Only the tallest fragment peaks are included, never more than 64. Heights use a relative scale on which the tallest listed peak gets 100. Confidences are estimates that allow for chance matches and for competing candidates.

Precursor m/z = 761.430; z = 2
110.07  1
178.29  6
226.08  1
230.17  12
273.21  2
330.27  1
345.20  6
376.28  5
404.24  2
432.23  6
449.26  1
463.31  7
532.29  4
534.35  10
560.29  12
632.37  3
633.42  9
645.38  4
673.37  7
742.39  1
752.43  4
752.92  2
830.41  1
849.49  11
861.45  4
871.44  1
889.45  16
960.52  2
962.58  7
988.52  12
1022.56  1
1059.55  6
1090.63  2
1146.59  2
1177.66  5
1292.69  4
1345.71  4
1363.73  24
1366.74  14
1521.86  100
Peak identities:
- p, 1521.86
- b_6, 889.45
- tag ion, 230.17
- b_3, 560.29
- b_7, 988.52
- y_6, 849.49
- y_3, 534.35
- y_4, 633.42
- b_4, 673.37
- y_7, 962.58
- y_2, 463.31
- b_1, 345.20
- b_8, 1059.55
- b_2, 432.23
- y_1, 376.28
- y_9, 1177.66
- p-H2O++, 752.43
- a_6, 861.45
- a_3, 532.29
- a_4, 645.38
- y_8, 1090.63
- b_9, 1146.59
- p-NH3++, 752.92
- a_7, 960.52
- a_2, 404.24
- b_6-H2O, 871.44
- b_5-H2O, 742.39
Assignment: (tmt)-DSQLSEVASK(tmt)
Match confidence: very high
PTMs: a TMT 6/10/11-plex tag on the N-terminus and a TMT 6/10/11-plex tag on K10; Molecular formula: C59[13C]8H114N14[15N]2O23; Share of listed intensity explained: 80%; Bond coverage: 8 of 9; Protein's organism: Mus musculus; Stretches of unproven order: S5-E6

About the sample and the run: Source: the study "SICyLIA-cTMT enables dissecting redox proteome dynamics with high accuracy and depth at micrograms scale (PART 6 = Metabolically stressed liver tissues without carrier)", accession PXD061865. The biological material was derived from Mus musculus. Sample details: strain: C57BL/6J background; material: liver; tmt channels: wild type and ob/ob mouse livers. The proteins underwent trypsin digestion. Spectra were acquired on Orbitrap Fusion Lumos. The peak lists were processed by MaxQuant, which moves fragments of known charge to their 1+ m/z.